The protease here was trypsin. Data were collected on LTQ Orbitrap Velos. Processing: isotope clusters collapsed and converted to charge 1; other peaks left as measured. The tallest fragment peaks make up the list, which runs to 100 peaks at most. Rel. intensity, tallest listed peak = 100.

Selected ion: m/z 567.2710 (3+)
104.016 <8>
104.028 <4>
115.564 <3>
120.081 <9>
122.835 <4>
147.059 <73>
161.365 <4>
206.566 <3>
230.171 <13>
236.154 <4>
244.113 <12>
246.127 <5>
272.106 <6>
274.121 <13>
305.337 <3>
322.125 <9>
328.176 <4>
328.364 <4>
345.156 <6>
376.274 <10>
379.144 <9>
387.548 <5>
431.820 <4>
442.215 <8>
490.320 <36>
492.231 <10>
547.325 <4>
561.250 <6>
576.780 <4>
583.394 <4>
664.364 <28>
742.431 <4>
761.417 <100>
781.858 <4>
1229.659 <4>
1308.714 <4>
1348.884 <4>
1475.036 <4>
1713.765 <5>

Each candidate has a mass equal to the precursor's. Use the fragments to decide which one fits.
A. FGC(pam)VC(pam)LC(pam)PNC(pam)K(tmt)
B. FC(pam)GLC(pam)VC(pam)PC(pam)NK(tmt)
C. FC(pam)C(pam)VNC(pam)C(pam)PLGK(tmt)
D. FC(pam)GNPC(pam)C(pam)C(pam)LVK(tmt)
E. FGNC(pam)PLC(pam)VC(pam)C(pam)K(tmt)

It is B, FC(pam)GLC(pam)VC(pam)PC(pam)NK(tmt).

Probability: 0.99
Fragment matches: 761.417: y4, 490.320: y2, 664.364: y3, 274.121: C(pam)V internal, 230.171: intact tag, 244.113: C(pam)P-CO internal, 492.231: b4, 376.274: y1, 322.125: b2, 379.144: b3, 120.081: imm(F), 561.250: LC(pam)VC(pam) internal, 272.106: C(pam)P internal, 246.127: C(pam)V-CO internal